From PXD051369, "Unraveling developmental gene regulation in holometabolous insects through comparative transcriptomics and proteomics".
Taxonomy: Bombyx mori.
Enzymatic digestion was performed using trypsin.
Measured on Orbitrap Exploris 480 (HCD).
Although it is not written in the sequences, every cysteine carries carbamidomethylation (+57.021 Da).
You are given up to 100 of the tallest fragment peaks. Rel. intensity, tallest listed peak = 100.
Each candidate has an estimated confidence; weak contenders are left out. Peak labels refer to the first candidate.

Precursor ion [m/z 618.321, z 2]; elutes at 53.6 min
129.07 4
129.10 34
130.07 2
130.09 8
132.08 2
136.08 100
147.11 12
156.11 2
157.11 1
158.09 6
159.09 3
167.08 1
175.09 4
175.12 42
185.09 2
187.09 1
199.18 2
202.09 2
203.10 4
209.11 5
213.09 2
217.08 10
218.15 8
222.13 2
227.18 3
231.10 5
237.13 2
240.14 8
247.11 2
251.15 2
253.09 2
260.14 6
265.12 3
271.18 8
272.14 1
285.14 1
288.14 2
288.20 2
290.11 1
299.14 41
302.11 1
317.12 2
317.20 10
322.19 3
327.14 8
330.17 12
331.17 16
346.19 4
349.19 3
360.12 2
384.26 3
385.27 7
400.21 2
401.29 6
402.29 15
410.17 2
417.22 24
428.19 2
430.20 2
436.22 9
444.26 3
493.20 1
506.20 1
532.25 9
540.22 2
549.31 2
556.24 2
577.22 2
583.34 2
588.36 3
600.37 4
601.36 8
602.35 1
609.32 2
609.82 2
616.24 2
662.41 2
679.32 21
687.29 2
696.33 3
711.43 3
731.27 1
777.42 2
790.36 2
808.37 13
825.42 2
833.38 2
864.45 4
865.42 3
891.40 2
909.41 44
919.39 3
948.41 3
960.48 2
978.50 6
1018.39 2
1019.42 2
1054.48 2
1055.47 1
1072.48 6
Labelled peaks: y1+ = 147.11; y2+ = 349.19; y3+ = 436.22; y4+ = 549.31; y6+ = 777.42; y7+ = 864.45; y8+ = 978.50; y1-H2O+ = 129.10; y1-NH3+ = 130.09; b2-H2O+ = 240.14; b5-H2O+ = 556.24; precursor-H2O++ = 609.32; imm. W = 159.09; precursor-H2O++ iso1 = 609.82
Ranking: {"EKNSDLISW[Oxidation]K": "low"}